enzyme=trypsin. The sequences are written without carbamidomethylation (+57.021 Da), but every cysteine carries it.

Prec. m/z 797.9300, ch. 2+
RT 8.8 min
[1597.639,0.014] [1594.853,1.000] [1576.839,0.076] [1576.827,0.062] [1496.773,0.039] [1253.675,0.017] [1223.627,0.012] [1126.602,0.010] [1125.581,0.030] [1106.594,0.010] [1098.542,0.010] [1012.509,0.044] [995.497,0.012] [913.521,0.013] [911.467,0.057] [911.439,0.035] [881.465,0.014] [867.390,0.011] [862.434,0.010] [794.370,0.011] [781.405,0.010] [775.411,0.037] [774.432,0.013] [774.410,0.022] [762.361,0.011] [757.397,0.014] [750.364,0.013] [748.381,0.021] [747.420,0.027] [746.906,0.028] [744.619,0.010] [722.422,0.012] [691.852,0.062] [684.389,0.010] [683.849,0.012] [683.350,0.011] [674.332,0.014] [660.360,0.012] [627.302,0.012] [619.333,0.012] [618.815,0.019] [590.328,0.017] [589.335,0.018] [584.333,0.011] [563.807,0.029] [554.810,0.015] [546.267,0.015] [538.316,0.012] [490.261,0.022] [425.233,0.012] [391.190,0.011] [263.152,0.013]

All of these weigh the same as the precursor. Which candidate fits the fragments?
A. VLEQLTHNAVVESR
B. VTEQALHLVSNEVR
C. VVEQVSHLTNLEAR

A (VLEQLTHNAVVESR). b and y ions with a match: 11 for A, 0 for B and 0 for C.

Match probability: 99%
Identified fragments:
1594.853 → precursor
691.852 → y12++
911.467 → y8
1012.509 → y9
1125.581 → y10
774.410 → y7
490.261 → y4
618.815 → y11-NH3++
589.335 → y5
1253.675 → y11
757.397 → y7-NH3
683.849 → y12-NH3++ isotope
660.360 → y6
995.497 → y9-NH3
391.190 → y3
683.350 → y12-NH3++
684.389 → b6